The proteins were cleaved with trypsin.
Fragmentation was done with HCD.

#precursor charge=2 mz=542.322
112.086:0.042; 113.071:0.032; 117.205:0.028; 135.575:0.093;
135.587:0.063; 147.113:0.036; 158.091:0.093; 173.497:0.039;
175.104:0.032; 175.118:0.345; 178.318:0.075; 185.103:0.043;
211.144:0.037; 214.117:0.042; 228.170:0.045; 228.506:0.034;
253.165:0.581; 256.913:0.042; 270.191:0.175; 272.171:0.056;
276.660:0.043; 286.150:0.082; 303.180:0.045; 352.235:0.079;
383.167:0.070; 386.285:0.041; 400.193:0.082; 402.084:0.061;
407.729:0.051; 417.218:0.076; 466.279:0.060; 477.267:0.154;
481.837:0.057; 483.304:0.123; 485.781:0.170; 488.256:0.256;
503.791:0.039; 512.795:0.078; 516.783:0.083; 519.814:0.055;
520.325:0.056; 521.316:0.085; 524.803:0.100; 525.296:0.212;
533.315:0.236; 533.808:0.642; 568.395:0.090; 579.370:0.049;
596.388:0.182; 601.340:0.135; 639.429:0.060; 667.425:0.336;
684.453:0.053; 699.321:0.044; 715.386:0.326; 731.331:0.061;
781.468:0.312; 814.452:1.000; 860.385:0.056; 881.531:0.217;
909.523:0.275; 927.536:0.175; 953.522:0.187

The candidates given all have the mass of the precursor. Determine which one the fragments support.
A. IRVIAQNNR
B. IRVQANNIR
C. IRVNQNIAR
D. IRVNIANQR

Final answer: D, IRVNIANQR. b and y ions matched: 7 for A, 7 for B, 9 for C and 15 for D.

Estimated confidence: 0.99
Fragment assignments: 112.086 (immonium R-NH3) | 158.091 (y1-NH3) | 175.118 (y1) | 214.117 (int VN) | 253.165 (b2-NH3) | 270.191 (b2) | 286.150 (y2-NH3) | 303.180 (y2) | 352.235 (b3-NH3) | 400.193 (y3-NH3) | 407.729 (y7 2+) | 417.218 (y3) | 466.279 (b4-NH3) | 477.267 (y8-NH3 2+) | 483.304 (b4) | 485.781 (y8 2+) | 488.256 (y4) | 533.315 (precursor-H2O 2+) | 533.808 (precursor-NH3 2+) | 568.395 (a5) | 596.388 (b5) | 601.340 (y5) | 639.429 (a6) | 667.425 (b6) | 715.386 (y6) | 781.468 (b7) | 814.452 (y7) | 881.531 (a8) | 909.523 (b8) | 953.522 (y8-NH3)